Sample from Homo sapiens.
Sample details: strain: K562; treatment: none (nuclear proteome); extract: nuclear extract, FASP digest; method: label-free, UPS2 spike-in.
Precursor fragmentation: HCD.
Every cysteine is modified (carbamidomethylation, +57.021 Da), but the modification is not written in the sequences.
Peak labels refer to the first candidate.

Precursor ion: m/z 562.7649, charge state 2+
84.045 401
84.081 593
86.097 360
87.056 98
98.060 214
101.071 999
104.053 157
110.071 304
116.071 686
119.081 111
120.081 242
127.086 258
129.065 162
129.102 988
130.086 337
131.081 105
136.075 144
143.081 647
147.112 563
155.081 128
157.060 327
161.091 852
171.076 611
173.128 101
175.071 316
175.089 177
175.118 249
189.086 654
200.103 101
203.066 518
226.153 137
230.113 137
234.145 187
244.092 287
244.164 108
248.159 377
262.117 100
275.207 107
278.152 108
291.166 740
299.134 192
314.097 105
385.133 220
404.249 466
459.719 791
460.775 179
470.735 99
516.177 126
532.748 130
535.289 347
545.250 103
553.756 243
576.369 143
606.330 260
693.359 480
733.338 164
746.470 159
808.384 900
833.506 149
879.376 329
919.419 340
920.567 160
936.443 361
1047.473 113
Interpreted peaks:
147.112: y1 +K
234.145: y2 +S
291.166: y3 +G
404.249: y4 +L
535.289: y5 +M
606.330: y6 +A
693.359: y7 +S
808.384: y8 +D
936.443: y9 +Q
189.086: b2 +ST
129.102: y1-H2O
130.086: y1-NH3
919.419: y9-NH3
459.719: y9-H2O++
171.076: b2-H2O
299.134: b3-H2O
161.091: a2
553.756: precursor-H2O++
175.071: int(DS-CO)
203.066: int(DS)
230.113: int(TQ)
244.092: int(QD)
84.045: Imm-Q-NH3
84.081: Imm-K-NH3
86.097: Imm-L/I
101.071: Imm-Q
104.053: Imm-M
Putative IDs:
* STQDSAMLGSK - almost certain
Modifications: none | Elemental formula: C44H77N13O19S | Mass error: -2.4 ppm | Intensity explained: 65% | Bonds covered: 9 of 10 | Source protein: Protein SON (SON, P18583) | Residues: 899-909 | Species: Homo sapiens | Order not shown by the fragments: S1-T2